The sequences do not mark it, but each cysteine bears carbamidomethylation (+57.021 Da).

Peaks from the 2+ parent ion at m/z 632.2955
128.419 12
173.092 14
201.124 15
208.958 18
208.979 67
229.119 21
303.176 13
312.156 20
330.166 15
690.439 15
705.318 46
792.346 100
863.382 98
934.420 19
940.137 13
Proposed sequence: LDTAASSDAEQR
Probability: 99%
Alternative assignments: none close
PTMs: none | Calculated mass: 1262.5739 Da | Intensity explained: 74% | Bond coverage: 6 of 11 | From protein: Two-component system histidine kinase (RAM_35310, A0A9R0P3F8) | Position in protein: 391-402 | Organism: Amycolatopsis mediterranei | Neutral mass: 1262.576 Da
Explained peaks:
128.419 12 unknown
173.092 14 int. TA
201.124 15 a2
208.958 18 unknown
208.979 67 unknown
229.119 21 b2
303.176 13 y2
312.156 20 b3-H2O
330.166 15 b3
690.439 15 unknown
705.318 46 y6
792.346 100 y7
863.382 98 y8
934.420 19 y9
940.137 13 unknown

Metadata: Taxon: Amycolatopsis mediterranei S699. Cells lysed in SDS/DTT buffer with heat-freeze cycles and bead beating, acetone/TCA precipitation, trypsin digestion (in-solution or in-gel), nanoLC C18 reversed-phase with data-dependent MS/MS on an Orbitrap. Experimental condition: material: cells. Digestion protease: trypsin. Instrument used: Q Exactive.